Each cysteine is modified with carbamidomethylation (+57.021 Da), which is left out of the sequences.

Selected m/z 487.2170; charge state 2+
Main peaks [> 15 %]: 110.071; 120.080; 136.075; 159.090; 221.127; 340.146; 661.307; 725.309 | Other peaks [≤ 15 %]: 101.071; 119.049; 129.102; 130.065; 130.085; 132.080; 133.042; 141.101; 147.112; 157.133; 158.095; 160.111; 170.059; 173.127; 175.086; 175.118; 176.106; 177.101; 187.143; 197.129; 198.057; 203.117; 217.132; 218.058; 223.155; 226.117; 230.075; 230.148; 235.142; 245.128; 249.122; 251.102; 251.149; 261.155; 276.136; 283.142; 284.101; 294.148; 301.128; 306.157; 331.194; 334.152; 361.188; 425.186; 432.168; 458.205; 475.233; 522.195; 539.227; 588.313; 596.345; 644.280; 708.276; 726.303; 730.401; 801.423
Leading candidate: TFWNMM[Oxidation]K
Certainty: 98%
Modified residues: oxidation on M6; Cleavages seen: 5 of 6; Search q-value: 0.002
Assigned peaks: y1 at 147.112 | y2 at 294.148 | y3 at 425.186 | y4 at 539.227 | y5 at 725.309 | b2 at 249.122 | y1-H2O at 129.102 | y1-NH3 at 130.085 | y2-CH4SO at 230.148 | y2-H2O at 276.136 | y3-CH4SO at 361.188 | y4-CH4SO at 475.233 | y4-NH3 at 522.195 | y5-CH4SO at 661.307 | y5-NH3 at 708.276 | a2 at 221.127 | WN internal at 301.128 | FW-CO internal at 306.157 | FW internal at 334.152 | WNM internal at 432.168 | immonium F at 120.080 | immonium W at 159.090

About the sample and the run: Peptides were produced with trypsin as the protease. The instrument in this experiment was Q Exactive; ions were fragmented by HCD.